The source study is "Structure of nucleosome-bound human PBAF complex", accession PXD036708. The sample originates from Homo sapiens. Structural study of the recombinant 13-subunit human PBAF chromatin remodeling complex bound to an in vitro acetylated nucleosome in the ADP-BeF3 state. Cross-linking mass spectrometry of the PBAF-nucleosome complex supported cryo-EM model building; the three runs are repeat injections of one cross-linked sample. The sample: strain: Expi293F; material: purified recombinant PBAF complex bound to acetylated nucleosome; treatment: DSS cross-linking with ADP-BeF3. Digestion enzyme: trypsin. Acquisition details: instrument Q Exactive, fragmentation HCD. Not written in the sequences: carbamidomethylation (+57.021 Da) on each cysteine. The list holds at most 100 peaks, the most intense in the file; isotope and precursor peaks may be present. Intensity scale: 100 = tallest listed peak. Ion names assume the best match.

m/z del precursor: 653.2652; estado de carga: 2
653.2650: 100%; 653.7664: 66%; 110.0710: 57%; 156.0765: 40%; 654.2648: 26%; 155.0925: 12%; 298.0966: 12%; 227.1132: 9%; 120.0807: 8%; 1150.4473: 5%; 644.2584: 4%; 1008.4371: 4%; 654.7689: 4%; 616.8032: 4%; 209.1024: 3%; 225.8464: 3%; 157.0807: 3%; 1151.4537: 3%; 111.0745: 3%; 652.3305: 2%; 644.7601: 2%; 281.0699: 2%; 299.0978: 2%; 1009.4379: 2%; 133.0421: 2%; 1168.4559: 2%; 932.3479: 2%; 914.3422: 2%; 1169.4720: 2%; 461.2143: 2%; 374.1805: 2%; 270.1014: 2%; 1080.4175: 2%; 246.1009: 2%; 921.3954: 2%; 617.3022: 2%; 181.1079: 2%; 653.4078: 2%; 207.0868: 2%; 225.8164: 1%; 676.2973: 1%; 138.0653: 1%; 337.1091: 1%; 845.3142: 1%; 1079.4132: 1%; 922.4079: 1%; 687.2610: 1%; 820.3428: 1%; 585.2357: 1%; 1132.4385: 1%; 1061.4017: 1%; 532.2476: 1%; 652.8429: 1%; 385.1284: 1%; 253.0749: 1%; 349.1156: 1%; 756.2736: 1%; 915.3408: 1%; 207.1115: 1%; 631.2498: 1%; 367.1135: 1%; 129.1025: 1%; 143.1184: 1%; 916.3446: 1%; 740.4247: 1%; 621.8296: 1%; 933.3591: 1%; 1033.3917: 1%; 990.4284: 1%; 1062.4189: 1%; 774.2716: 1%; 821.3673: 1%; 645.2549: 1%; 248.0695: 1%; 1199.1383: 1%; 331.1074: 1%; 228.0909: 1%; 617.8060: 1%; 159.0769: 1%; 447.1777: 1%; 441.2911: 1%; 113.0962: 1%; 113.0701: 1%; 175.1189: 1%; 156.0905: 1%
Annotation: y1 +H (156.08), y2 +A (227.11), y3 +F (374.18), y4 +S (461.21), y5 +A (532.25), y7 +GS (676.30), y9 +GS (820.34), y10 +T (921.40), y11 +S (1008.44), y12 +C (1168.46), b2 +HC (298.10), b3 +S (385.13), b7 (687.26), b8 +S (774.27), b9 +A (845.31), b10 +S (932.35), b11 +F (1079.41), b12 +A (1150.45), y1-H2O (138.07), y2-H2O (209.10), y11-H2O (990.43), b3-H2O (367.11), b8-H2O (756.27), b10-H2O (914.34), b11-H2O (1061.40), b12-H2O (1132.44), a2 (270.10), precursor-H2O++ (644.26), precursor++ (653.27), int TG (159.08), int CS (248.07), int CST-H2O (331.11), int CST (349.12), imm. H (110.07), imm. F (120.08), imm. C(cam) (133.04), imm. H isotope (111.07), y1 isotope (157.08), b2 isotope (299.10), precursor-H2O++ isotope (644.76), precursor++ isotope (653.77), precursor++ 2nd isotope (654.26), precursor++ 3rd isotope (654.77), b10-H2O isotope (915.34), b10-H2O 2nd isotope (916.34), b10 isotope (933.36), y11 isotope (1009.44), b12 isotope (1151.45)
Leading candidate: HCSTGSGSASFAH - 0.99
Elemental formula: C52H76N18O20S; Calculated monoisotopic mass: 1304.5204 Da; Error: -3.5 ppm; Matched intensity: 87%; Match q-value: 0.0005; Protein: SWI/SNF-related matrix-associated actin-dependent regulator of chromatin subfamily A member 4 (SMARCA4, P51532); Residues: 1261-1273; Species: Homo sapiens; Precursor neutral mass: 1304.516 Da